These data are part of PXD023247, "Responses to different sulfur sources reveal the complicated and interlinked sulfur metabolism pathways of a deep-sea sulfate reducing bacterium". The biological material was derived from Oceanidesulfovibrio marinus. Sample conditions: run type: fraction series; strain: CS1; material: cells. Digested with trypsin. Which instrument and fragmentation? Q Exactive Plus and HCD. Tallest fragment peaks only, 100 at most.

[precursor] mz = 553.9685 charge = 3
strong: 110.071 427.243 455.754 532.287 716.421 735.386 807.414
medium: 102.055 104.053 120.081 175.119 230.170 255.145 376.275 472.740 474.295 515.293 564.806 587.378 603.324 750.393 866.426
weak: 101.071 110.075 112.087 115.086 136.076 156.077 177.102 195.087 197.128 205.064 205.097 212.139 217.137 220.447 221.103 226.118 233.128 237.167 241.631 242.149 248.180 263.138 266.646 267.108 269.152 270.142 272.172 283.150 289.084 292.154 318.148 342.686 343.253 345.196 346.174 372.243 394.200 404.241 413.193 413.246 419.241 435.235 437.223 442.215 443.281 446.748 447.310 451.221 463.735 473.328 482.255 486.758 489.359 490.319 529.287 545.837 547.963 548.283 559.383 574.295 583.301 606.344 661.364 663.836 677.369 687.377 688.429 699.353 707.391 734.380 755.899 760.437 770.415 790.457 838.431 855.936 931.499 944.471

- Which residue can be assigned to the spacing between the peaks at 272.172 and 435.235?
  Subtraction gives 163.063, which matches the residue mass of tyrosine (Y) (163.063).

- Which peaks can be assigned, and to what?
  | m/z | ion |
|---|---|
| 175.119 | y1 +R |
| 272.172 | y2 +P |
| 435.235 | y3 +Y |
| 532.287 | y4 +P |
| 266.646 | y4++ |
| 603.324 | y5 +A |
| 750.393 | y6 +F |
| 807.414 | y7 +G |
| 944.471 | y8 +H |
| 472.740 | y8++ |
| 343.253 | b1 +(+229.16)-L |
| 474.295 | b2 +M |
| 587.378 | b3 +L |
| 716.421 | b4 +E |
| 427.243 | b5++ +H |
| 455.754 | b6++ +G |
| 529.287 | b7++ +F |
| 564.806 | b8++ +A |
| 255.145 | y2-NH3 |
| 446.748 | b6-H2O++ |
| 734.380 | b11-H2O++ |
| 559.383 | a3 |
| 688.429 | a4 |
| 547.963 | precursor-H2O+++ |
| 177.102 | int. GF-CO |
| 195.087 | int. HG |
| 205.097 | int. GF |
| 267.108 | int. EH |
| 413.193 | int. HGFA |
| 102.055 | immonium E |
| 104.053 | immonium M |
| 110.071 | immonium H |
| 112.087 | immonium R-NH3 |
| 120.081 | immonium F |
| 136.076 | immonium Y |
| 230.170 | whole tag |

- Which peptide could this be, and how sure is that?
  (+229.16)-LMLEHGFAPYPR
Est. probability: 99%
Other candidates: none found